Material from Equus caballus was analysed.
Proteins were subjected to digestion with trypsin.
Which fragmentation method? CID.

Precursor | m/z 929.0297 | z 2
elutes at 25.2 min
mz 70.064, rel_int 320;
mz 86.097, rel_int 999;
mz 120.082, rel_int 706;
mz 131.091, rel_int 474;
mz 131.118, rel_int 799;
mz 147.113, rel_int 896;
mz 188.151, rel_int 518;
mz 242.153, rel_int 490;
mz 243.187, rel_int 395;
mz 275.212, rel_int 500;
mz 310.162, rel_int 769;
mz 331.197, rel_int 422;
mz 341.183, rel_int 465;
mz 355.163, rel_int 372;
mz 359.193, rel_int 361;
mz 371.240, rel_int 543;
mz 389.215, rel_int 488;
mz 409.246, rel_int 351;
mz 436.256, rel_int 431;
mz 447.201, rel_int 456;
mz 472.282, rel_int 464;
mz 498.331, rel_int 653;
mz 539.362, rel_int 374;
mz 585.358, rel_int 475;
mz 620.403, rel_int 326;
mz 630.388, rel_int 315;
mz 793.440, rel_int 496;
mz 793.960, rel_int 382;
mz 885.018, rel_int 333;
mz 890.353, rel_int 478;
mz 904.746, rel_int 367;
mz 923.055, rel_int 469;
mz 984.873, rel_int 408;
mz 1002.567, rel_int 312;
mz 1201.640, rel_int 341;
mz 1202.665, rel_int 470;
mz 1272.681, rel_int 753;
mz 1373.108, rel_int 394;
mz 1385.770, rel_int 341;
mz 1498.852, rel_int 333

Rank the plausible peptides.
1. SAISLLAAEEEINQLKK	probable, 90%

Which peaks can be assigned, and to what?
mz,ion
86.097,immonium L/I
147.113,y1
1272.681,y11
275.212,y2
793.440,y14²⁺
585.358,b6
341.183,b4-H2O
472.282,b5
331.197,a4
359.193,b4
1385.770,y12
1201.640,y10
1498.852,y13
630.388,y5

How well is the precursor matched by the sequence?
Computed m/z 929.0200, giving +10.4 ppm error.